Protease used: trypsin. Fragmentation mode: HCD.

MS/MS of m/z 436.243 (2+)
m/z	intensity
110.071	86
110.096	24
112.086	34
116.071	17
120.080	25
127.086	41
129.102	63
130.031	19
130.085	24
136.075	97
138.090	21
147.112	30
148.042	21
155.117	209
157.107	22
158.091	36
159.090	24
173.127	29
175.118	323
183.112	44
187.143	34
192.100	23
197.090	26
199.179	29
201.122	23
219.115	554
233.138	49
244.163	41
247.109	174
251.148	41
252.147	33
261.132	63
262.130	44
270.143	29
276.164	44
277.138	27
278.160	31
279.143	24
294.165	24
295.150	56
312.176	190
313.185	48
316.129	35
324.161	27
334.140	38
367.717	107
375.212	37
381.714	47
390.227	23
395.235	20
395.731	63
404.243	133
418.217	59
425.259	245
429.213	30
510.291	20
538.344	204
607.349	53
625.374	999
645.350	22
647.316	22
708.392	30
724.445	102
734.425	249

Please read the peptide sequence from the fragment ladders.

Since the precursor at m/z 436.243 has charge 2+, its neutral mass is 870.471 Da.

y series, read from the C-terminus, beginning at water plus a proton (19.018):
y1 175.118: +156.100 = R
y2 312.176: +137.058 = H
y3 425.259: +113.083 = L/I
y4 538.344: +113.085 = L/I
y5 625.374: +87.030 = S
y6 724.445: +99.071 = V
Interval from the last y ion to the full peptide (MH+): 147.03 = M(+15.99)

b ladder, starting at 1.007 for a proton, read from the N-terminus:
b2 247.109: +246.102 = a gap that fits M(+15.99) + V (order open)
b3 334.140: +87.031 = S

M(+15.99)VSIIHR matches; calculated mass 870.475 Da. The mass differences alone cannot distinguish L from I.

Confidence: firm
Ion assignments: 175.118 = y1, 312.176 = y2, 425.259 = y3, 538.344 = y4, 625.374 = y5, 724.445 = y6, 247.109 = b2, 334.140 = b3, 157.107 = y1-H2O, 158.091 = y1-NH3, 294.165 = y2-H2O, 295.150 = y2-NH3, 183.112 = b2-CH4SO, 270.143 = b3-CH4SO, 316.129 = b3-H2O, 429.213 = b4-H2O, 219.115 = a2, 404.243 = prec-CH4SO(2+), 173.127 = SI-CO internal, 201.122 = SI internal, 251.148 = IH internal, 110.071 = H immonium, 112.086 = R-NH3 immonium